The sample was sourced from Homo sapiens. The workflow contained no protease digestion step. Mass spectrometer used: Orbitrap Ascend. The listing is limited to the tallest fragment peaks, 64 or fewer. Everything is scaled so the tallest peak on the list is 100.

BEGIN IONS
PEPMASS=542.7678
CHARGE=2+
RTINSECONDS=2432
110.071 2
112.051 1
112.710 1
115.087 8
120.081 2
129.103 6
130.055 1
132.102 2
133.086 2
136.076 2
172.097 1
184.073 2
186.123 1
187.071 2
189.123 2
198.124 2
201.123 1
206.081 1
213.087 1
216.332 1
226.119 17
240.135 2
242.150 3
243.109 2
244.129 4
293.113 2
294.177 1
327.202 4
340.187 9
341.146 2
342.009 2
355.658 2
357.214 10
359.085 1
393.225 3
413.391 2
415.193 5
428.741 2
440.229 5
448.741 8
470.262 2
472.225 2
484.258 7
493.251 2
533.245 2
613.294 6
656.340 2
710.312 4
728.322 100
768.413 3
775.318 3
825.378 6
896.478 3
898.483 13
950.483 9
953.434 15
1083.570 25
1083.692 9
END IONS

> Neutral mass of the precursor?
It is 1083.521 Da, since (m/z − 1.00728) × 2 gives that value.

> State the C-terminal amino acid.
That is leucine or isoleucine (L/I).

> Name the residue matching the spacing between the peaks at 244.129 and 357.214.
The interval measures 113.085 and matches leucine or isoleucine (L/I), residue mass 113.084.

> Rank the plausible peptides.
  KDIDEHQSL (0.95)

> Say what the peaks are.
132.102 -> y1; 613.294 -> y5; 728.322 -> y6; 244.129 -> b2; 357.214 -> b3; 953.434 -> b8; 201.123 -> y2-H2O; 710.312 -> y6-H2O; 355.658 -> y6-H2O(2+); 226.119 -> b2-H2O; 340.187 -> b3-NH3; 110.071 -> Imm-H

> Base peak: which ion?
The annotation at m/z 728.322 is y6, which stands for the last 6 residues (DEHQSL), charge 1+.

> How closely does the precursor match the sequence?
With a calculated m/z of 542.7671, the error comes to +1.3 ppm.